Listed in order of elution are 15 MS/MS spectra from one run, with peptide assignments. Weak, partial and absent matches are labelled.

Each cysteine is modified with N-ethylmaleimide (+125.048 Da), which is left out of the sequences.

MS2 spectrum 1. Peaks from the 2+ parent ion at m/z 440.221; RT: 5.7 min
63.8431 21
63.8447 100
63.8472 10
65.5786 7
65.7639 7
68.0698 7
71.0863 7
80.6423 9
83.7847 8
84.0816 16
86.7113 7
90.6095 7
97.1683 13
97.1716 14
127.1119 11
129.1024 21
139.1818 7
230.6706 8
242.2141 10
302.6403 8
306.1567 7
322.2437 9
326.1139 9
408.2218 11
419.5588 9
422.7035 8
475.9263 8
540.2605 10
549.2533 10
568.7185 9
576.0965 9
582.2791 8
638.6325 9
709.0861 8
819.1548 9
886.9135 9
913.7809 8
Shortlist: not identified

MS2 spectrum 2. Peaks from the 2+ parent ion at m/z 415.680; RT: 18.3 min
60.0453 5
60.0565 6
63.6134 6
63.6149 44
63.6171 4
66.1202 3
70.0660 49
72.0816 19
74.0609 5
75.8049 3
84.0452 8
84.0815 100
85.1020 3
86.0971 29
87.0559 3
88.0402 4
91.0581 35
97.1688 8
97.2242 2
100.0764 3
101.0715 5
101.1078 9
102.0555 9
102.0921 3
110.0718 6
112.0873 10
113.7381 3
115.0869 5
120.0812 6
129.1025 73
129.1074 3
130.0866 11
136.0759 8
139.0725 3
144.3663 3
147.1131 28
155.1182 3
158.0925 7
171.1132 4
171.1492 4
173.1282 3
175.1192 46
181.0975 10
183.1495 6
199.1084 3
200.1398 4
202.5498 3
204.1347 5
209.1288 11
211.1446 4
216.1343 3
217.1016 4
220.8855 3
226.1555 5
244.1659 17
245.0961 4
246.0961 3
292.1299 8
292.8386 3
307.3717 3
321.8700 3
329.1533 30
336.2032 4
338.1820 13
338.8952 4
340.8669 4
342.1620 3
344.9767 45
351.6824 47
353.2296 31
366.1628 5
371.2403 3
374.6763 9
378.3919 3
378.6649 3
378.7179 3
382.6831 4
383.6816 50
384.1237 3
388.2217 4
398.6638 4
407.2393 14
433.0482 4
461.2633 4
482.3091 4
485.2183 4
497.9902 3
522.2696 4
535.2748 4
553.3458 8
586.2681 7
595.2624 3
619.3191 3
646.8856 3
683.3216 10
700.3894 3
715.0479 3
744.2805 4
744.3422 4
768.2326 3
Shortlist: not identified

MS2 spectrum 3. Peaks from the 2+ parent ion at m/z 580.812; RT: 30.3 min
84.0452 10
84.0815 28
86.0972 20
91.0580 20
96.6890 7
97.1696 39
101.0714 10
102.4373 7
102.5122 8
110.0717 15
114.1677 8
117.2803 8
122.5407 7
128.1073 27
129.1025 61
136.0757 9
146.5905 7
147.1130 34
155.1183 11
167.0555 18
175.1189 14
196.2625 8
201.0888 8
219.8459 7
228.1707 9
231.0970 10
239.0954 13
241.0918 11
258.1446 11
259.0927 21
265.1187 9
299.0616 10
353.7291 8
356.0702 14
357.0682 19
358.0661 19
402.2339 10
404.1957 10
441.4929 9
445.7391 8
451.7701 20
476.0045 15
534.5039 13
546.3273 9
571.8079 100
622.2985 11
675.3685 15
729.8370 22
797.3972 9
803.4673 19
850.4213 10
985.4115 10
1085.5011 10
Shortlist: {"EEVKESIAQK": "high, 90%"}
Molecular formula: C49H85N13O19 | Theoretical neutral mass: 1159.6085 Da | Stretches of unproven order: S6-Q9
Identified fragments: y1 147.1130, y5 546.3273, y6 675.3685, y7 803.4673, y7++ 402.2339, y8++ 451.7701, b2 259.0927, y1-H2O 129.1025, y2-NH3 258.1446, a2 231.0970, parent-H2O++ 571.8079, E-H2O immonium 84.0452, K-NH3 immonium 84.0815, L/I immonium 86.0972, Q immonium 101.0714

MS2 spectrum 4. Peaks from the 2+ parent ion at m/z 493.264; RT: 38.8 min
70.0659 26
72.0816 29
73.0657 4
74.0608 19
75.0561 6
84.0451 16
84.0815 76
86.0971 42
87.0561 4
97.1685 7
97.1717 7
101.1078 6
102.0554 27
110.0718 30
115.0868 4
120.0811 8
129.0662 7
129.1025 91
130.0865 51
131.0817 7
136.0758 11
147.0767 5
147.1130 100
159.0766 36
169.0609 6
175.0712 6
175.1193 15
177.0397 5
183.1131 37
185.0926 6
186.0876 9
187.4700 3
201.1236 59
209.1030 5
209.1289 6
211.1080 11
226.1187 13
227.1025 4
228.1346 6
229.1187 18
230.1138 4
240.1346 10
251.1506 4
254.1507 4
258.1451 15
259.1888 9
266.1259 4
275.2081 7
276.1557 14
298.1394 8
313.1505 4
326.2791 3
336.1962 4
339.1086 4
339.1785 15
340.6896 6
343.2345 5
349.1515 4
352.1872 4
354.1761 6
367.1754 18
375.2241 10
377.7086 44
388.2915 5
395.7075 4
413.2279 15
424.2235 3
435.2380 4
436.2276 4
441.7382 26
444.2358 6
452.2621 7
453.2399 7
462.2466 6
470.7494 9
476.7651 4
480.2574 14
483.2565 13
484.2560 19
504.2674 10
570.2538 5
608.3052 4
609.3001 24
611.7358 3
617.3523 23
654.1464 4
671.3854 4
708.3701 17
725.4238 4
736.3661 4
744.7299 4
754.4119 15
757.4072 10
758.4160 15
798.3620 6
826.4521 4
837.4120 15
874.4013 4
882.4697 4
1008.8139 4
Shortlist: not identified

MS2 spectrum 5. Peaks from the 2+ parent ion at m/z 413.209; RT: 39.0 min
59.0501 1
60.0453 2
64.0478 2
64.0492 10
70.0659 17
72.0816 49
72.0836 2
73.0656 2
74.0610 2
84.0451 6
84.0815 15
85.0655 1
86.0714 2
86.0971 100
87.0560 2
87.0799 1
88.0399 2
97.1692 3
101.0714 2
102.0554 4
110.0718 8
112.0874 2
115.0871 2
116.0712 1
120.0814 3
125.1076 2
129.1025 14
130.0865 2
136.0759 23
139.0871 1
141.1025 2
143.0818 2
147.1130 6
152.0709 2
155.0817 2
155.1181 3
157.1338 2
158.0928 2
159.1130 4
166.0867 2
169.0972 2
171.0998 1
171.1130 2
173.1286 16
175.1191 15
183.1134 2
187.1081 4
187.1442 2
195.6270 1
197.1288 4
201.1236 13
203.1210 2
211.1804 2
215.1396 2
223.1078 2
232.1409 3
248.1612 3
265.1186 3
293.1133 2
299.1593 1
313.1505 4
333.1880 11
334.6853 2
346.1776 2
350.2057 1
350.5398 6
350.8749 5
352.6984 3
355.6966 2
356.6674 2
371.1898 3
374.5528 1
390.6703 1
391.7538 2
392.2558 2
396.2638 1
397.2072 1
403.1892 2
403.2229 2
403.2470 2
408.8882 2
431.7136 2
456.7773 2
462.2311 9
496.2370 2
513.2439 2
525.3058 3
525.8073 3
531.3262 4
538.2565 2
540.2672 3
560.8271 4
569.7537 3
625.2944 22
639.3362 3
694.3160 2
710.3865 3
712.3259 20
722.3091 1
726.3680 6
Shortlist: {"LSYEGTR": "moderate, 70%"}
Identified fragments: y1 175.1191, y3 333.1880, y4 462.2311, y5 625.2944, y5++ 313.1505, y6 712.3259, y6++ 356.6674, b2 201.1236, y1-NH3 158.0928, y4-NH3++ 223.1078, y6-H2O 694.3160, b2-H2O 183.1134, b3-H2O 346.1776, a2 173.1286, internal-YE-CO 265.1186, internal-YE 293.1133, S immonium 60.0453, T immonium 74.0610, E-H2O immonium 84.0451, L/I immonium 86.0971, E immonium 102.0554, R-NH3 immonium 112.0874, Y immonium 136.0759

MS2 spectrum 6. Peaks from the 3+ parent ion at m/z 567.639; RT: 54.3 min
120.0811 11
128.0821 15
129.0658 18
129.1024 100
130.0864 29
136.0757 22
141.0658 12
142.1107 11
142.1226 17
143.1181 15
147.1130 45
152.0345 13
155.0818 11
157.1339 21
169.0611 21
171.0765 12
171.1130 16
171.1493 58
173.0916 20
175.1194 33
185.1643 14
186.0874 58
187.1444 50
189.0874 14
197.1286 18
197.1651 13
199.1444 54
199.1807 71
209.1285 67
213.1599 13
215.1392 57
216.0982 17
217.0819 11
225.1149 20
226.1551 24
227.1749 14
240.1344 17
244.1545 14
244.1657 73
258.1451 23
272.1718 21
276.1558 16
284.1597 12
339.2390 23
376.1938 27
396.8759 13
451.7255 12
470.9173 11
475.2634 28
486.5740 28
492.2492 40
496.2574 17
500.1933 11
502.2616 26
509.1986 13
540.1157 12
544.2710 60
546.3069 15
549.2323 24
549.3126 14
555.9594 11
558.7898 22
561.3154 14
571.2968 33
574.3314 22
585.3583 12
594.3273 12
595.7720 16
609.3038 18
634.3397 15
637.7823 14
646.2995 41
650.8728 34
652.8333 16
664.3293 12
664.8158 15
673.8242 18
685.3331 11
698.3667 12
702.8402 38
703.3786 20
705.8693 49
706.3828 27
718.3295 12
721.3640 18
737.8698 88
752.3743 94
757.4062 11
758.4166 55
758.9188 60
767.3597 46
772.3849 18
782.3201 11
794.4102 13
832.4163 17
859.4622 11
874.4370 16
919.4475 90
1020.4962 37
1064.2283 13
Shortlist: {"LIKEKELEM(+15.99)GGANPR": "high, 90%"}
Molecular formula: C72H125N21O24S | Theoretical neutral mass: 1699.8927 Da | Stretches of unproven order: K5-E8, G11-N13
Identified fragments: y1 175.1194, y2 272.1718, y6 571.2968, y7 718.3295, y11++ 609.3038, y12++ 673.8242, y13++ 737.8698, y13+++ 492.2492, y14++ 794.4102, b2 227.1749, b10++ 594.3273, y12-H2O++ 664.8158, y13-CH4SO++ 705.8693, a2 199.1807, parent-CH4SO+++ 546.3069

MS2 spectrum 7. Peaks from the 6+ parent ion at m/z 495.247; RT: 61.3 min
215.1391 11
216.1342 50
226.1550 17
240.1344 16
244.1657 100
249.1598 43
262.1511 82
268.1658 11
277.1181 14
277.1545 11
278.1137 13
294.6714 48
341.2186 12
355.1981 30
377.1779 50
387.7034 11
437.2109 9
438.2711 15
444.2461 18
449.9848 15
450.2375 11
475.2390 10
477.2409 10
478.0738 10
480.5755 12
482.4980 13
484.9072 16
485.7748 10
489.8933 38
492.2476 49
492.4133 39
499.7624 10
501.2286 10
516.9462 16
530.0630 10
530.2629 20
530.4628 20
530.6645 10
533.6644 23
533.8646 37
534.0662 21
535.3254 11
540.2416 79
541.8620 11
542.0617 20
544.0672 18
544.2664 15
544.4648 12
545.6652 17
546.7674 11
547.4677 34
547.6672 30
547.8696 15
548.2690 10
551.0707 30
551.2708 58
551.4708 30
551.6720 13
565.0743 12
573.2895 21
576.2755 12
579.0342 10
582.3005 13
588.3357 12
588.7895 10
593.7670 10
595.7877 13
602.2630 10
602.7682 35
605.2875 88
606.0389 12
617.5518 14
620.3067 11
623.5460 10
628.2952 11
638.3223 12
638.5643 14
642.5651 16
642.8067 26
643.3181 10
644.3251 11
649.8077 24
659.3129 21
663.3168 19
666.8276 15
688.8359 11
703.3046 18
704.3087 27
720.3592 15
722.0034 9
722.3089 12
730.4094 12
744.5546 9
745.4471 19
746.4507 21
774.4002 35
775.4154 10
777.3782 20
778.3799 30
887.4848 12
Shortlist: no reliable match

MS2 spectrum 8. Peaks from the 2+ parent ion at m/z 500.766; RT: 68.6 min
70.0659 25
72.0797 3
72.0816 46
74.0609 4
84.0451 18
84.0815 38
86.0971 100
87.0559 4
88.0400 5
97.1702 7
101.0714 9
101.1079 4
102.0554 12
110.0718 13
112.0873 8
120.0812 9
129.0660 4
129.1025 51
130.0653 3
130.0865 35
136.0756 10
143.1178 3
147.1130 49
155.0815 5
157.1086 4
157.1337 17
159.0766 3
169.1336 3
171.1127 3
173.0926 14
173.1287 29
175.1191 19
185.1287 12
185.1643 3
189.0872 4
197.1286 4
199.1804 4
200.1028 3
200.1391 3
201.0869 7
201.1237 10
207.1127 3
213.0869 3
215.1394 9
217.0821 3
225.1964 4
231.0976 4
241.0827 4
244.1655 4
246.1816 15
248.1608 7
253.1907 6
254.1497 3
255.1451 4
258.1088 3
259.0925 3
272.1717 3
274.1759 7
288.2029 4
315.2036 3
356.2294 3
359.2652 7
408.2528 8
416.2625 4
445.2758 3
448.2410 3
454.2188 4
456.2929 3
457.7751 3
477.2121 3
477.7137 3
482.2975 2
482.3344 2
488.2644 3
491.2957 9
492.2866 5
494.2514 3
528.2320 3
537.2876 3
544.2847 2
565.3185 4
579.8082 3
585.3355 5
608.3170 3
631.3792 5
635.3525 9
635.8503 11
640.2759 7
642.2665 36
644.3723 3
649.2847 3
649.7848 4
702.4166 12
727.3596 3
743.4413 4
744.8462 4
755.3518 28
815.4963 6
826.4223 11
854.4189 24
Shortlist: unassigned

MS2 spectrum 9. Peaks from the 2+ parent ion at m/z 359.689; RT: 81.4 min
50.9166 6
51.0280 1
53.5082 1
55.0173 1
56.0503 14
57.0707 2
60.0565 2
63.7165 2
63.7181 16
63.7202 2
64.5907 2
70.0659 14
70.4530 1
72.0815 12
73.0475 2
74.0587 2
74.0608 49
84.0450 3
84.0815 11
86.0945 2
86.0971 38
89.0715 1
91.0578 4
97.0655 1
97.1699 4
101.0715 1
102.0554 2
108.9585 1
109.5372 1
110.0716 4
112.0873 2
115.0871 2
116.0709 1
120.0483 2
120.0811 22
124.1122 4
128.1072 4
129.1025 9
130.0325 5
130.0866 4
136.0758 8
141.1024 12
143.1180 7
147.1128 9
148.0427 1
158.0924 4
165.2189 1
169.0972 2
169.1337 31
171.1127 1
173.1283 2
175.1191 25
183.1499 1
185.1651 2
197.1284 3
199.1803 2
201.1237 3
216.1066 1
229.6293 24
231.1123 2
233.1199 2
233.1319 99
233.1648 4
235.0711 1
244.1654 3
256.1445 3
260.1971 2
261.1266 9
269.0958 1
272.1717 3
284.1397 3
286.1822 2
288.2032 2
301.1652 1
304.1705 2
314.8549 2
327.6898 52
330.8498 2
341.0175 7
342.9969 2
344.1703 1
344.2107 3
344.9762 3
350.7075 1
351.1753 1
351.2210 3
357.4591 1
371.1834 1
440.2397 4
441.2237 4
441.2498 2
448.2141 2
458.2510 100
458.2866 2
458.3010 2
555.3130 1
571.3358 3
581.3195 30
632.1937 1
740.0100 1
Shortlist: unknown

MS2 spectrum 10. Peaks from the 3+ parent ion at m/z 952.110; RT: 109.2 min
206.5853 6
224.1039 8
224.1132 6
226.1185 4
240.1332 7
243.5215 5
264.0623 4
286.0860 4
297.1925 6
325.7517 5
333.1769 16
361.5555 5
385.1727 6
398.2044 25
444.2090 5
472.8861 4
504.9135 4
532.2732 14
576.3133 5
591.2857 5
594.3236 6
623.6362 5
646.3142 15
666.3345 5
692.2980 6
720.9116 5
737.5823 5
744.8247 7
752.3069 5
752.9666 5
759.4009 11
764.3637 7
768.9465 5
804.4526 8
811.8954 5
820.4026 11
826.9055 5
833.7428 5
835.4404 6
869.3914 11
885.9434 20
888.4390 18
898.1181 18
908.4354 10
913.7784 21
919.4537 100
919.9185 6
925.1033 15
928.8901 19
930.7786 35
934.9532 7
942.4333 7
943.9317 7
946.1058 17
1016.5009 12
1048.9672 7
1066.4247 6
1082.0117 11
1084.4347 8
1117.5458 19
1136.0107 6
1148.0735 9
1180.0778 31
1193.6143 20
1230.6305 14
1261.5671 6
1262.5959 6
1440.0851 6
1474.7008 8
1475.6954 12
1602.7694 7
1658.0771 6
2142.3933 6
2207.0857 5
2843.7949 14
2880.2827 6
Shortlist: unassigned

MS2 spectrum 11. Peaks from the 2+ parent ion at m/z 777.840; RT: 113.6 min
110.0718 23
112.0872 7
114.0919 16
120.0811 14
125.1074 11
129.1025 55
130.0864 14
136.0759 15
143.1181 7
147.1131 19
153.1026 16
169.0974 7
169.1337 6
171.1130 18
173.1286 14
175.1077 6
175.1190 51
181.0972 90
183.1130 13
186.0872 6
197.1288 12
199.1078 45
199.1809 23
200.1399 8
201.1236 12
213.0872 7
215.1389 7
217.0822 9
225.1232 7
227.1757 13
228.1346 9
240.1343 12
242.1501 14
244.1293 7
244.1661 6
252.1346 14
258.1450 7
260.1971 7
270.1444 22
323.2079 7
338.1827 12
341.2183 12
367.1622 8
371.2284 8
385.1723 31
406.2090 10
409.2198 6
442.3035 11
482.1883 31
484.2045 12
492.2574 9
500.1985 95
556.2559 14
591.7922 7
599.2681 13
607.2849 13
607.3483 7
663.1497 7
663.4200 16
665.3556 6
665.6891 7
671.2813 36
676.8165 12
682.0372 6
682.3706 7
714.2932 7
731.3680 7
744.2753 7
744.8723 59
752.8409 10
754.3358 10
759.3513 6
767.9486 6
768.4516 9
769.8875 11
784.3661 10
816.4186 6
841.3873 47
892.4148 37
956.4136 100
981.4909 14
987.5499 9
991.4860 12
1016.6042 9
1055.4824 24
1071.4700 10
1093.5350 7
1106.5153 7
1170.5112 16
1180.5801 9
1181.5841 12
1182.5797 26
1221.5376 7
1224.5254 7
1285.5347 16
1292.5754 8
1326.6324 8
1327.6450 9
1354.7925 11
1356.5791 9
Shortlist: unknown

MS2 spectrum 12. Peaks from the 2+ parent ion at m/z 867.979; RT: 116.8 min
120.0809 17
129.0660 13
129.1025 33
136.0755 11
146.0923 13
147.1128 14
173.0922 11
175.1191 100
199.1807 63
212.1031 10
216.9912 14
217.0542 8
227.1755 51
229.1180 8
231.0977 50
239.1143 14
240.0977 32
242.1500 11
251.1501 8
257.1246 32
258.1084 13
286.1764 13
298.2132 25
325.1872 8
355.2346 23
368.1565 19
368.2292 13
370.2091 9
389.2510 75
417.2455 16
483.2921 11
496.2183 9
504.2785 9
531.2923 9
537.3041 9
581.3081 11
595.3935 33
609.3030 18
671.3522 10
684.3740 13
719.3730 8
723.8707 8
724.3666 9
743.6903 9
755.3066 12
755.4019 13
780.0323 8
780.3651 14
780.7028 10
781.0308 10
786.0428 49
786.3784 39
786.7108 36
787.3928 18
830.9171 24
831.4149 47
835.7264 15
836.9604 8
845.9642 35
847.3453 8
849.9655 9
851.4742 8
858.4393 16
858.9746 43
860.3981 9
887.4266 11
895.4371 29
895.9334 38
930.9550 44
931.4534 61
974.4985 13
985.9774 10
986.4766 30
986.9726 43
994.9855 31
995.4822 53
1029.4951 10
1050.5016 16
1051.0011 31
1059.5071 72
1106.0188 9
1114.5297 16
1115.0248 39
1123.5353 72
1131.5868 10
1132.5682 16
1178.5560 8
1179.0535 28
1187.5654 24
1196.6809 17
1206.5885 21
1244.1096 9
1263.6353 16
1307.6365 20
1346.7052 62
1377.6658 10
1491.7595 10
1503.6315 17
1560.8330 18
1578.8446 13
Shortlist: {"ILALTGQYGTGRDTLR": "high, 90%"}
Molecular formula: C75H127N23O24 | Theoretical neutral mass: 1733.9424 Da | Stretches of unproven order: L4-R12, T14-L15
Identified fragments: y1 175.1191, y3 389.2510, y4 504.2785, y13++ 719.3730, b2 227.1755, b3 298.2132, b13 1346.7052, b15 1560.8330, y8-NH3 858.4393, y11-NH3 1206.5885, y12-NH3 1307.6365, y14-NH3 1491.7595, a2 199.1807, parent-H2O++ 858.9746, internal-ALT 286.1764, Y immonium 136.0755

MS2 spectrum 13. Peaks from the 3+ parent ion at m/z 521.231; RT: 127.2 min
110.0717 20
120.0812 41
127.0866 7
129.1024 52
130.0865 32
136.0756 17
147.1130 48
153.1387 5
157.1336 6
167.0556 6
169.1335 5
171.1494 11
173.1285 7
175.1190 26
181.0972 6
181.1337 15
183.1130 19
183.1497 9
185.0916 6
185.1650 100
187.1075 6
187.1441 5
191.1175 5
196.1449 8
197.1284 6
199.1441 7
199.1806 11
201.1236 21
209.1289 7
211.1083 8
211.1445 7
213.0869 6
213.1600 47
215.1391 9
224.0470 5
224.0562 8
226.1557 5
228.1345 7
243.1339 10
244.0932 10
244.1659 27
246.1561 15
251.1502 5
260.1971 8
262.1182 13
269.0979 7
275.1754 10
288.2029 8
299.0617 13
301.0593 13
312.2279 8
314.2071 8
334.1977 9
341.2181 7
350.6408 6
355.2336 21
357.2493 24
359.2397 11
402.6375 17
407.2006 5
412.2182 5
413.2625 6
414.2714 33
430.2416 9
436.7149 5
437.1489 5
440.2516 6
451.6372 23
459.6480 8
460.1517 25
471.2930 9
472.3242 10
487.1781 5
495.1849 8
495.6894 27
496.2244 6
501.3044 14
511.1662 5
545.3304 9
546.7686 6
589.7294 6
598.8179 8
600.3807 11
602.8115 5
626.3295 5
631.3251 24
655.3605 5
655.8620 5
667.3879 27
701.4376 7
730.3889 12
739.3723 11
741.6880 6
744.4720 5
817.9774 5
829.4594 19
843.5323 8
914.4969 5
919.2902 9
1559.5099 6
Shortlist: no peptide assigned

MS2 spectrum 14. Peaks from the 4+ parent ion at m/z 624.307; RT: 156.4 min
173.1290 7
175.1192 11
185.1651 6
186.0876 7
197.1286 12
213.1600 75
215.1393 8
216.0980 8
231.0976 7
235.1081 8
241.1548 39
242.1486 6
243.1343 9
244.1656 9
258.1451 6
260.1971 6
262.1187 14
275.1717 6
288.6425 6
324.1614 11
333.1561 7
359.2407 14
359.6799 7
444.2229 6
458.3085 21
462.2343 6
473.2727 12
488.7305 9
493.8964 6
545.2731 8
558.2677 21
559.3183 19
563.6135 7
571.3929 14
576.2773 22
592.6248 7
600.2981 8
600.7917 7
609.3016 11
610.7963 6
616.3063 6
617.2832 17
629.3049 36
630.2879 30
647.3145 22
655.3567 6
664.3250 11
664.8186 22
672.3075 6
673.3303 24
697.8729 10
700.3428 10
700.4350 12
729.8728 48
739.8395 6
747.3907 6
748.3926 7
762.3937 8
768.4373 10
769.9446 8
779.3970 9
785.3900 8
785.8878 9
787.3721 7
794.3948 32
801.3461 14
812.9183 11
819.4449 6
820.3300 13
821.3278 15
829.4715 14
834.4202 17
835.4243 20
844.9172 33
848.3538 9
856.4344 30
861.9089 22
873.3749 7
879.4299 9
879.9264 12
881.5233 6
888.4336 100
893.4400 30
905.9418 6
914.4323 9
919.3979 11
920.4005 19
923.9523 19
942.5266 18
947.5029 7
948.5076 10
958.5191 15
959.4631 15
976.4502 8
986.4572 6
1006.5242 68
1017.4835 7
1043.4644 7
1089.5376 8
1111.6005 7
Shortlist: no confident match
Part of the spectrum fits: QSVFNAASTELQQLKDM(+15.99)SSHQK [z=4] - b2 216.0980, y2 275.1717, b4 462.2343, b5 576.2773, b6 647.3145, y7 848.3538, y8 976.4502, y9 1089.5376

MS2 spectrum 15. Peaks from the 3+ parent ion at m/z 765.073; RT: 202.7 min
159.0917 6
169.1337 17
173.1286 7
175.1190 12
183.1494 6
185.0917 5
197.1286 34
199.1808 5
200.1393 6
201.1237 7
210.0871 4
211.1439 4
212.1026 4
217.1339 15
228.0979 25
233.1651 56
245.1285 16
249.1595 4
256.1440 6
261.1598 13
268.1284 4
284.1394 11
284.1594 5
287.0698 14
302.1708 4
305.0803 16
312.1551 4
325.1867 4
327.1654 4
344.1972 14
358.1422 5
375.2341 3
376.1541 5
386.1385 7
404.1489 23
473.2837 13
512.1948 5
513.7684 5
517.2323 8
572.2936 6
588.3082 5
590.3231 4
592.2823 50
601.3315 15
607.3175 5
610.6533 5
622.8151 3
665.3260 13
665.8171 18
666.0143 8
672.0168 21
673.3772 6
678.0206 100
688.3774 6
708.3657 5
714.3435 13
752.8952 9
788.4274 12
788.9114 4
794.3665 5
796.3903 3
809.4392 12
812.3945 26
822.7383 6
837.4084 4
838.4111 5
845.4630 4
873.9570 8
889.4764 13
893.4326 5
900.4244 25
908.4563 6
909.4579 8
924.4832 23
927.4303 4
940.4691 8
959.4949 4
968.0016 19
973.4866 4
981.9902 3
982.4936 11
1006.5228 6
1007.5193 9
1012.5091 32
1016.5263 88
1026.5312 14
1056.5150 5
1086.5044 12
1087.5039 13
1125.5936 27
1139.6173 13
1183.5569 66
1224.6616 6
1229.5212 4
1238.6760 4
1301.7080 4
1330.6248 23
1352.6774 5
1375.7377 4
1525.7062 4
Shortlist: unidentified

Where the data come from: Derived from Drosophila melanogaster. Digestion was done with trypsin. Which instrument and fragmentation? Q Exactive Plus and HCD.